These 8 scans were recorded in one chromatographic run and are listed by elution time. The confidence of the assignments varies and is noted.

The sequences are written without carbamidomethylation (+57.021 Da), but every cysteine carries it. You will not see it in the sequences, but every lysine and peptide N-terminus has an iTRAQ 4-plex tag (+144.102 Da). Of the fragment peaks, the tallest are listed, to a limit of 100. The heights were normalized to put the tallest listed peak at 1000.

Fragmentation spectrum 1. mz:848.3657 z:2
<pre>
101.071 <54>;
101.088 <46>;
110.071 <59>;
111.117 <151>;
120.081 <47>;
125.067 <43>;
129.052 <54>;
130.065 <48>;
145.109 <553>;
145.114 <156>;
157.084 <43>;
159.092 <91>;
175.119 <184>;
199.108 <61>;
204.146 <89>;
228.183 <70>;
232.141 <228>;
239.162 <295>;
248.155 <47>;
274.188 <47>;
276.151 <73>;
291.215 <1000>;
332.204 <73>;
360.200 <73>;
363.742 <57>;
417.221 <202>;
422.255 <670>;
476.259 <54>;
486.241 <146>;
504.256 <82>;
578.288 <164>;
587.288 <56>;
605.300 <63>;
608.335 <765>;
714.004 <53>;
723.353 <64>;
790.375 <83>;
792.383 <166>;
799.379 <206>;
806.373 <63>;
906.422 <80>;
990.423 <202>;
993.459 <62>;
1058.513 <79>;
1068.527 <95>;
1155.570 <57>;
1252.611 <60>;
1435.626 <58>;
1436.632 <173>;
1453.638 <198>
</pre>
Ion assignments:
- immonium Q, 101.071
- whole tag, 145.109
- immonium W, 159.092
- a(1), 204.146
- b(1), 232.141
- y(1)-NH3, 274.188
- y(1), 291.215
- a(2), 332.204
- b(2), 360.200
- b(3), 417.221
- y(2), 422.255
- a(4), 476.259
- b(4)-H2O, 486.241
- b(4), 504.256
- b(5)-H2O, 587.288
- b(5), 605.300
- y(3), 608.335
- y(4), 723.353
- y(5)-H3PO4, 792.383
- p-H3PO4^2+, 799.379
- b(7), 806.373
- y(6)-H3PO4, 906.422
- b(9)-H3PO4, 990.423
- y(7)-H3PO4, 993.459
Candidate: SQGSTSNS(ph)DWMK (prob. 98%)
Monoisotopic mass: 1694.7215 Da | Source protein: Microtubule-associated protein 1B (Map1b, P14873)

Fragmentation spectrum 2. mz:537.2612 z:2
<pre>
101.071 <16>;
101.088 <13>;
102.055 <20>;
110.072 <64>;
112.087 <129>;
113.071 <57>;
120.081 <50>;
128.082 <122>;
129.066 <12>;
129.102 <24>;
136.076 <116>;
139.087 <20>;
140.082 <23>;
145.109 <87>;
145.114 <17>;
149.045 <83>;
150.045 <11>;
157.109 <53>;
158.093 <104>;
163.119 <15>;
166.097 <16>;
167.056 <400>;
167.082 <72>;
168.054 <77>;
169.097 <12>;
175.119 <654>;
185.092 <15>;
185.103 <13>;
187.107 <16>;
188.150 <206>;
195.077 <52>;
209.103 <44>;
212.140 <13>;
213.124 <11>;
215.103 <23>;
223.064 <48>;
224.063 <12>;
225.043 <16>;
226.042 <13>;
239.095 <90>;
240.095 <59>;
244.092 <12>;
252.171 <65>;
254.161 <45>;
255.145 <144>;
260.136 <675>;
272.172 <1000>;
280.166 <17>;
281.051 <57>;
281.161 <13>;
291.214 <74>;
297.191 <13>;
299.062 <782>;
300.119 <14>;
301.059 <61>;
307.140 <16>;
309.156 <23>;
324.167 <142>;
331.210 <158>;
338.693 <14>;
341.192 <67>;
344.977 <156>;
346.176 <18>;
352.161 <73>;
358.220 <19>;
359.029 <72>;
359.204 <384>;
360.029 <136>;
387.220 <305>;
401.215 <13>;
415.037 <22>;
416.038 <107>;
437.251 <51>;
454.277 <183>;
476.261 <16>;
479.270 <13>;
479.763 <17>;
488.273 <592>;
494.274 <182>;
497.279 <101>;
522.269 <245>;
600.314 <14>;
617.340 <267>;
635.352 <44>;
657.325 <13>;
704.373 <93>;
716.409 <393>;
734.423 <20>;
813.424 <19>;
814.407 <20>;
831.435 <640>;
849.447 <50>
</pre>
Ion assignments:
- immonium R-NH3, 112.087
- immonium Y, 136.076
- whole tag, 145.109
- y(1)-H2O, 157.109
- y(1)-NH3, 158.093
- y(1), 175.119
- y(2)-H2O, 254.161
- y(2)-NH3, 255.145
- b(1), 260.136
- y(2), 272.172
- a(2), 331.210
- b(2)-H2O, 341.192
- b(2), 359.204
- y(4)-H3PO4, 454.277
- p-H3PO4^2+, 488.273
- a(3), 494.274
- b(3), 522.269
- b(4)-H2O, 617.340
- b(4), 635.352
- b(5)-H3PO4, 704.373
- y(6)-H3PO4, 716.409
Candidate: DVYLS(ph)PR (prob. 99%)
Monoisotopic mass: 1072.5076 Da

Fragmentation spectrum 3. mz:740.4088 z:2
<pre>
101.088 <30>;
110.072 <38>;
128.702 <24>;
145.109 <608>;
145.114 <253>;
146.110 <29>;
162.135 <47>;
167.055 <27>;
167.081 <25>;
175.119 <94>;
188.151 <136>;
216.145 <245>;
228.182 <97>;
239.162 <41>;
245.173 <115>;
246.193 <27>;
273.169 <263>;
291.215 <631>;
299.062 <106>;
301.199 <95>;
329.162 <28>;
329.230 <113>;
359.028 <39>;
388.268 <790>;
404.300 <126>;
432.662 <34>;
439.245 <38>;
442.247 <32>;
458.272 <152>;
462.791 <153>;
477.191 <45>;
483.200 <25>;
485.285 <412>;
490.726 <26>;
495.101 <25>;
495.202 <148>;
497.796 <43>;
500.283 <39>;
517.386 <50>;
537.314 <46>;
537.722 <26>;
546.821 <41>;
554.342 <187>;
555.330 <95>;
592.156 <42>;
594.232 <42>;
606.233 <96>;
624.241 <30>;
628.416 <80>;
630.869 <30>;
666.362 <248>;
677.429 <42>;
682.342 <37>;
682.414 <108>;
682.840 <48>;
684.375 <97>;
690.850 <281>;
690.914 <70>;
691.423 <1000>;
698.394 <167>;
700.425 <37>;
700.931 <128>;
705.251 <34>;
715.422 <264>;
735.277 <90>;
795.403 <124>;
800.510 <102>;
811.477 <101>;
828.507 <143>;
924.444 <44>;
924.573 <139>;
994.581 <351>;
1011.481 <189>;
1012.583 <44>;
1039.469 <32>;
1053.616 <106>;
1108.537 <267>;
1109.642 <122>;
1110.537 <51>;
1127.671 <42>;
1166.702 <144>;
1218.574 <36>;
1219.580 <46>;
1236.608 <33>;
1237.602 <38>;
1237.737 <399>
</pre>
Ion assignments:
- whole tag, 145.109
- whole tag M+1, 146.110
- a(1), 188.151
- b(1), 216.145
- y(1), 291.215
- b(2), 329.230
- y(2), 388.268
- b(3), 458.272
- y(7)-H3PO4^2+, 462.791
- b(8)-H3PO4^2+, 497.796
- int. IETR, 500.283
- y(4)-H3PO4, 554.342
- p-H3PO4^2+, 691.423
- b(5)-NH3, 698.394
- b(5), 715.422
- a(6), 800.510
- b(6)-NH3, 811.477
- b(6), 828.507
- y(7)-H3PO4, 924.573
- b(8)-H3PO4, 994.581
- y(8)-H3PO4, 1053.616
- y(9)-H3PO4, 1166.702
Candidate: AIETRLPS(ph)PK (prob. 99%)
Monoisotopic mass: 1478.8102 Da | Source protein: Vinexin (Sorbs3, Q9R1Z8)

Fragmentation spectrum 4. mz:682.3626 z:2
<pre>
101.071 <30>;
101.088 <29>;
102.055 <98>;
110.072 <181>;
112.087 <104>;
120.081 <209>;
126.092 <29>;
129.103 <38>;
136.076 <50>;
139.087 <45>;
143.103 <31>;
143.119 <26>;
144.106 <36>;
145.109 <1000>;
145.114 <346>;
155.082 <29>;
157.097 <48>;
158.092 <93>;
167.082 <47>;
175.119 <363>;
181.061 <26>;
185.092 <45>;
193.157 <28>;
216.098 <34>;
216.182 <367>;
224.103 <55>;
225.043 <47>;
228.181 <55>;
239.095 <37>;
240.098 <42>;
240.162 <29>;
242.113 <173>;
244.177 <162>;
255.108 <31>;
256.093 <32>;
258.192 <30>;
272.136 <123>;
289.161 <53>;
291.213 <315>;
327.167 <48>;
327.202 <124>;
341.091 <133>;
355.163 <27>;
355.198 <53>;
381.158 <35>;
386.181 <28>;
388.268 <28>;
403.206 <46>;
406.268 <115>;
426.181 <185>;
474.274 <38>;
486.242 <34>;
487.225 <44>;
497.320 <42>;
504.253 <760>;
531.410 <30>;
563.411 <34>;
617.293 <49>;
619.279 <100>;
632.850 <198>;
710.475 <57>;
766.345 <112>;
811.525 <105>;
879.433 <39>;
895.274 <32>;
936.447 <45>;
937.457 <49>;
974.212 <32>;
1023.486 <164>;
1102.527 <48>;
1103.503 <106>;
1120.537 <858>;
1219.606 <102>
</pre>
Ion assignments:
- immonium R-NH3, 112.087
- immonium F, 120.081
- whole tag, 145.109
- int. PS-CO, 157.097
- y(1)-NH3, 158.092
- int. PS-H2O, 167.082
- y(1), 175.119
- int. PS, 185.092
- int. TN, 216.098
- a(1), 216.182
- int. PSG-H2O, 224.103
- int. PSG, 242.113
- b(1), 244.177
- y(2)-NH3, 272.136
- y(2), 289.161
- int. PSGL, 355.198
- y(3)-NH3, 386.181
- y(3), 403.206
- y(4)-H2O, 486.242
- y(4)-NH3, 487.225
- y(4), 504.253
- int. PSGLFD, 617.293
- y(5), 619.279
- y(6), 766.345
- y(7), 879.433
- y(8), 936.447
- y(8) M+1, 937.457
- y(9), 1023.486
- y(10)-H2O, 1102.527
- y(10)-NH3, 1103.503
- y(10), 1120.537
Candidate: VPSGLFDTNNR (prob. 90%)
Monoisotopic mass: 1362.7014 Da | Source protein: DENN domain-containing protein 4C (Dennd4c, A6H8H2)

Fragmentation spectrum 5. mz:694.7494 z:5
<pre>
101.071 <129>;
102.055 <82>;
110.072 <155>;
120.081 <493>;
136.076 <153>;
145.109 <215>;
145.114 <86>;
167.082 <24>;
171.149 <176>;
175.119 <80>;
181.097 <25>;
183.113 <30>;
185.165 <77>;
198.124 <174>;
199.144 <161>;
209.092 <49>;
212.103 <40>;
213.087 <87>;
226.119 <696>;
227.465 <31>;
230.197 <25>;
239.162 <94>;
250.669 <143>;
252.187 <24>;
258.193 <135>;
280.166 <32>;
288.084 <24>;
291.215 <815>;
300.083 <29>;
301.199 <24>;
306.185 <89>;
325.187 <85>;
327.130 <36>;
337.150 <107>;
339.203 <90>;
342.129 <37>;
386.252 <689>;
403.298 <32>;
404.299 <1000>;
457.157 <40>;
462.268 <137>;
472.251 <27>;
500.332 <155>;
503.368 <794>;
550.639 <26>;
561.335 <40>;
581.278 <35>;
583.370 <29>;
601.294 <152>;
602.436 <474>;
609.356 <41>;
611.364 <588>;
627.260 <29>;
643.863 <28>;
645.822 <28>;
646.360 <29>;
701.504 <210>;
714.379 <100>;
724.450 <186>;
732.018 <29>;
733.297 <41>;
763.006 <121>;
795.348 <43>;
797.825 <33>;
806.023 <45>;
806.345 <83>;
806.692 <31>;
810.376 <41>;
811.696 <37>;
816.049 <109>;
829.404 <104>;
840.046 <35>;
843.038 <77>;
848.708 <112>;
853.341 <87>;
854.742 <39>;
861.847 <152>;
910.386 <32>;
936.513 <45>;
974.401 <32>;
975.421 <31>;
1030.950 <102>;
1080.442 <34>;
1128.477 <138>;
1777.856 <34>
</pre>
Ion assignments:
- immonium Q, 101.071
- immonium E, 102.055
- immonium H, 110.072
- whole tag, 145.109
- int. VV-CO, 171.149
- int. QP-CO, 198.124
- int. VV, 199.144
- int. PD, 213.087
- int. QP, 226.119
- a(1), 230.197
- y(3)^2+, 252.187
- b(1), 258.193
- y(1), 291.215
- int. PQV, 325.187
- int. PQL, 339.203
- int. PDE, 342.129
- b(2), 386.252
- y(2), 404.299
- int. PDED, 457.157
- y(3), 503.368
- a(4), 583.370
- y(4), 602.436
- b(4), 611.364
- y(5), 701.504
- b(5), 724.450
- b(17)^3+, 763.006
- b(18)^3+, 806.023
- b(19)^3+, 848.708
Candidate: IQPQLPDEDGNHS(ph)DKEDEQPQVVVLK (prob. 99%)
Monoisotopic mass: 3468.7139 Da | Source protein: Uncharacterized protein KIAA1143 homolog (Q8K039)

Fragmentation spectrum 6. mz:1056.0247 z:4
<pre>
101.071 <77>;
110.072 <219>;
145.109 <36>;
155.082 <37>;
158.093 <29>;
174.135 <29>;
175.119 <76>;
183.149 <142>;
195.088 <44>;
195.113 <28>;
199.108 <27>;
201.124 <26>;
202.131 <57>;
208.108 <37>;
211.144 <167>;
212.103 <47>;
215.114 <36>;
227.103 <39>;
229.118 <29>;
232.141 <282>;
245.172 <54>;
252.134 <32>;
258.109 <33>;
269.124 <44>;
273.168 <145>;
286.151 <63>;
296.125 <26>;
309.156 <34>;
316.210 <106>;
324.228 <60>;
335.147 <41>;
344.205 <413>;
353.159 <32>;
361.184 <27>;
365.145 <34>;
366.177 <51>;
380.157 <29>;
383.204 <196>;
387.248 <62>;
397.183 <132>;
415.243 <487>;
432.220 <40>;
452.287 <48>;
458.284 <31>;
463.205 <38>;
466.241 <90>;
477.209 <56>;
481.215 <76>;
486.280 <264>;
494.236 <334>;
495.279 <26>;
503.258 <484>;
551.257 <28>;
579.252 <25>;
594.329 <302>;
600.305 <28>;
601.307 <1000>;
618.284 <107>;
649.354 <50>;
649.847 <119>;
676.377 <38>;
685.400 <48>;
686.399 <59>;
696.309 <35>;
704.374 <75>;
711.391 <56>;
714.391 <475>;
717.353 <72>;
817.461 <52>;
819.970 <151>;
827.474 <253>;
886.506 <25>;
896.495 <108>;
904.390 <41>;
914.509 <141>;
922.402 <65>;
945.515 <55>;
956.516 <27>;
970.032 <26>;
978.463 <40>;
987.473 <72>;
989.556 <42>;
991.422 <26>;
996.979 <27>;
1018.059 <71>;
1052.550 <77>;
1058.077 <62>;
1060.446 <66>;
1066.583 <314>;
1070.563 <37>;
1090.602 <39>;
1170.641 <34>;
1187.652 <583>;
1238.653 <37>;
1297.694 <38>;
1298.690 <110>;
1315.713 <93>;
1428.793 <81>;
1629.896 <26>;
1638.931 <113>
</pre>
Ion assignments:
- immonium Q, 101.071
- immonium H, 110.072
- whole tag, 145.109
- int. PG, 155.082
- y(1)-NH3, 158.093
- a(1), 174.135
- y(1), 175.119
- int. PL-CO, 183.149
- int. HG, 195.088
- int. PP, 195.113
- int. PT, 199.108
- int. LS, 201.124
- b(1), 202.131
- int. PL, 211.144
- int. PGG, 212.103
- y(2)-NH3, 215.114
- int. PE, 227.103
- int. DL, 229.118
- y(2), 232.141
- a(2), 245.172
- y(5)^2+, 252.134
- int. AAD, 258.109
- int. PGGG, 269.124
- b(2), 273.168
- int. PPGG, 309.156
- a(3), 316.210
- int. PLL, 324.228
- int. SQH-H2O, 335.147
- b(3), 344.205
- int. SQH, 353.159
- y(3), 361.184
- int. PPGGG, 366.177
- a(4), 387.248
- int. PGGGQ, 397.183
- b(4), 415.243
- y(4), 432.220
- int. QPLL, 452.287
- a(5), 458.284
- b(5), 486.280
- int. PPGGGQ, 494.236
- y(8)^2+, 495.279
- y(5), 503.258
- int. PESQH, 579.252
- y(10)^2+, 594.329
- b(6), 601.307
- y(6), 618.284
- y(11)-H2O^2+, 649.354
- y(11)-NH3^2+, 649.847
- int. PTKVD, 685.400
- a(7), 686.399
- y(20)^3+, 711.391
- b(7), 714.391
- y(7), 717.353
- y(14)^2+, 819.970
- b(8), 827.474
- b(9)-H2O, 896.495
- b(9), 914.509
- b(18)-NH3^2+, 922.402
- y(8), 989.556
- y(19)^2+, 1018.059
- y(20)-NH3^2+, 1058.077
- y(20)^2+, 1066.583
- b(11)-H3PO4, 1070.563
- y(9), 1090.602
- y(10), 1187.652
- y(11)-H2O, 1297.694
- y(11)-NH3, 1298.690
- y(11), 1315.713
- y(12), 1428.793
- y(14), 1638.931
Candidate: GAAAADLLSSS(ph)PESQHGGTQPPGGGQPLLQPTKVDAAEGR (prob. 75%) / GAAAADLLSSSPES(ph)QHGGTQPPGGGQPLLQPTKVDAAEGR (prob. 10%) / GAAAADLLSS(ph)SPESQHGGTQPPGGGQPLLQPTKVDAAEGR (prob. 10%)
These differ only in where the modification sits.
Source protein: Tyrosine-protein phosphatase non-receptor type 23 (Ptpn23, Q6PB44)

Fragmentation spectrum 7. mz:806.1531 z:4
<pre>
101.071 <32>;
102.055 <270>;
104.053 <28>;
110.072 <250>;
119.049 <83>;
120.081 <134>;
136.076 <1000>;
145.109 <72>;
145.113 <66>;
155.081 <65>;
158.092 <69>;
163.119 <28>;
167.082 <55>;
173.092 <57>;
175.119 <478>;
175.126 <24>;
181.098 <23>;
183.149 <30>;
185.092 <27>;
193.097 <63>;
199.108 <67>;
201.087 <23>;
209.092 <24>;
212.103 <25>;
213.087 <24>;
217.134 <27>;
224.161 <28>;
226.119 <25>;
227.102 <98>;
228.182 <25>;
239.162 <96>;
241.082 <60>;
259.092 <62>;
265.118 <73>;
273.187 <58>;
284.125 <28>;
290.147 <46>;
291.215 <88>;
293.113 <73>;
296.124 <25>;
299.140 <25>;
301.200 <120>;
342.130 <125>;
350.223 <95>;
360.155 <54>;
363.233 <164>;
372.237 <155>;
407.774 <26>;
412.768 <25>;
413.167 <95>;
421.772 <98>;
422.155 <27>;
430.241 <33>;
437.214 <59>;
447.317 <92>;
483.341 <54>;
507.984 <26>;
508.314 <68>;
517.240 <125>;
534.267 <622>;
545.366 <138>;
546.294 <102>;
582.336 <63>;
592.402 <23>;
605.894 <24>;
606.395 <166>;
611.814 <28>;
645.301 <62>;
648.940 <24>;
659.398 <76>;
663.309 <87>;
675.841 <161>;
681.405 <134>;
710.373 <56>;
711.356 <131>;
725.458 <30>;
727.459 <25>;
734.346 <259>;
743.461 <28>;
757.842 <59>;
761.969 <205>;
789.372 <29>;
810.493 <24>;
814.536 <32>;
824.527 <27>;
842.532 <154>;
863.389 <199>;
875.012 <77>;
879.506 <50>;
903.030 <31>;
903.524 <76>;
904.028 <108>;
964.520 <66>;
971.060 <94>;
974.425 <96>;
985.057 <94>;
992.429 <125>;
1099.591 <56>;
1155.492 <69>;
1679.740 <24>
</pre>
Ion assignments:
- immonium Q, 101.071
- immonium E, 102.055
- immonium F, 120.081
- immonium Y, 136.076
- whole tag, 145.109
- y(1)-NH3, 158.092
- int. EA-CO, 173.092
- y(1), 175.119
- int. PT-H2O, 181.098
- int. PT, 199.108
- int. EA, 201.087
- int. PE-H2O, 209.092
- int. QP, 226.119
- int. PE, 227.102
- int. EE-H2O, 241.082
- int. EE, 259.092
- int. YE-CO, 265.118
- b(2)^2+, 273.187
- int. PEG, 284.125
- y(2), 290.147
- int. YE, 293.113
- int. PFD, 360.155
- b(4)-H2O^2+, 363.233
- b(4)^2+, 372.237
- b(5)-H2O^2+, 412.768
- b(5)^2+, 421.772
- int. YEE, 422.155
- y(3), 437.214
- int. PKI, 483.341
- y(4)-NH3, 517.240
- y(4), 534.267
- b(2), 545.366
- b(7)^2+, 606.395
- y(5)-H2O, 645.301
- y(5), 663.309
- b(4)-H2O, 725.458
- b(9)^2+, 727.459
- y(6), 734.346
- b(4), 743.461
- b(10)-H3PO4^2+, 761.969
- b(11)-H3PO4^2+, 810.493
- a(5), 814.536
- b(5)-H2O, 824.527
- b(5), 842.532
- y(7), 863.389
- b(12)-H3PO4^2+, 875.012
- b(13)-H3PO4^2+, 903.524
- b(13)-H3PO4^2+ M+1, 904.028
- y(8)-H2O, 974.425
- b(14)-H3PO4^2+, 985.057
- y(8), 992.429
- y(9), 1155.492
Candidate: KQPTVPKIES(ph)PEGYYEEAEPFDR (prob. 99%)
Monoisotopic mass: 3220.5695 Da | Source protein: Actin filament-associated protein 1-like 2 (Afap1l2, Q5DTU0)

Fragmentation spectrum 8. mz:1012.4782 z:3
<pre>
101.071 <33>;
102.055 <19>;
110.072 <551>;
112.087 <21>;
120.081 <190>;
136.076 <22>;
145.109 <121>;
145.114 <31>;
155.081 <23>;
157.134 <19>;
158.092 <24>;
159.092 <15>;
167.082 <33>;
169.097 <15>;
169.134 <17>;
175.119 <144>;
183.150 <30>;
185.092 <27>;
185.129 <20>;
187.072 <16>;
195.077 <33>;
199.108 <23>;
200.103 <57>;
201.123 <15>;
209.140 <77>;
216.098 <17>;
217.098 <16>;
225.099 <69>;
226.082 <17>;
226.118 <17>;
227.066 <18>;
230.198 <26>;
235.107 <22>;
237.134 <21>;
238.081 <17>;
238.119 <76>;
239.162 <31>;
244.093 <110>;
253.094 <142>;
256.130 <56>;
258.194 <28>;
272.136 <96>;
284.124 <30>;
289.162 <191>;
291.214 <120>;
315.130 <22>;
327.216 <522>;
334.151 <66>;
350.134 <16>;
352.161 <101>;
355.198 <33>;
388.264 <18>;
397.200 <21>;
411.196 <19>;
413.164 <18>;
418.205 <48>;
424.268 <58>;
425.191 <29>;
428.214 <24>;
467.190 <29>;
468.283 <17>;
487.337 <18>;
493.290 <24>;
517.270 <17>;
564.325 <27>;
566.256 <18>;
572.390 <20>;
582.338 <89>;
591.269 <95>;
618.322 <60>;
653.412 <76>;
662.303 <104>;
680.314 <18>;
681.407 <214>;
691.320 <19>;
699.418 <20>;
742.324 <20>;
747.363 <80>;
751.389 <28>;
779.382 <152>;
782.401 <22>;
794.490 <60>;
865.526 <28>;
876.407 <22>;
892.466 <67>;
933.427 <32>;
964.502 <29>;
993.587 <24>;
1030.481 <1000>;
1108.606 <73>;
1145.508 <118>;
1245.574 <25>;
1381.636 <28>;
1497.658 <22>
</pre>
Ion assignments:
- immonium Q, 101.071
- immonium E, 102.055
- immonium H, 110.072
- immonium R-NH3, 112.087
- immonium F, 120.081
- whole tag, 145.109
- int. PG, 155.081
- int. LA-CO, 157.134
- y(1)-NH3, 158.092
- int. PS-H2O, 167.082
- y(1), 175.119
- int. PS, 185.092
- int. LA, 185.129
- int. GE, 187.072
- int. AQ, 200.103
- int. TV, 201.123
- int. HV-CO, 209.140
- int. QD-CO, 216.098
- int. FS-H2O, 217.098
- int. DH-CO, 225.099
- a(1), 230.198
- int. FS, 235.107
- int. HV, 237.134
- int. PSA-H2O, 238.119
- int. QD, 244.093
- int. DH, 253.094
- int. PSA, 256.130
- b(1), 258.194
- y(2)-NH3, 272.136
- int. PGE, 284.124
- y(2), 289.162
- int. AQD, 315.130
- b(2)-H3PO4, 327.216
- int. DFS, 350.134
- int. VDH, 352.161
- int. PSAV, 355.198
- a(2), 397.200
- int. PGEE, 413.164
- y(3), 418.205
- b(3)-H3PO4, 424.268
- b(2), 425.191
- int. LAQD, 428.214
- int. DHVD, 467.190
- int. PSAVL, 468.283
- y(4), 517.270
- b(5)-H3PO4, 582.338
- b(4)-H2O, 591.269
- y(5), 618.322
- b(5)-H2O, 662.303
- b(5), 680.314
- b(6)-H3PO4, 681.407
- y(12)^2+, 691.320
- y(6), 747.363
- a(6), 751.389
- b(6), 779.382
- b(7)-H3PO4, 794.490
- b(8)-H3PO4, 865.526
- y(7), 876.407
- b(7), 892.466
- y(8), 933.427
- b(9)-H3PO4, 993.587
- y(9), 1030.481
- b(10)-H3PO4, 1108.606
- y(10), 1145.508
- y(12), 1381.636
Candidate: LS(ph)PSAVLAQDFSVDHVDPGEETVENR (prob. 99%)
Monoisotopic mass: 3034.4043 Da | Source protein: Sperm-associated antigen 5 (Spag5, Q7TME2)

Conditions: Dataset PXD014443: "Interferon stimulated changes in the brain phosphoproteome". The biological source of the sample is Mus musculus. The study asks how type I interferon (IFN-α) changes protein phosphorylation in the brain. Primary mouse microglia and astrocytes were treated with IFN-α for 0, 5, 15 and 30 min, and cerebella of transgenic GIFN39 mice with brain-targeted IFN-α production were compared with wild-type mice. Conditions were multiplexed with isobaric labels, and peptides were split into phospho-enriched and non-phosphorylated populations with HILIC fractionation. Conditions of this sample: material: primary astrocytes; extract: singly phosphorylated peptides; fraction: 2. Proteolytic enzyme: trypsin. The instrument used was Q Exactive.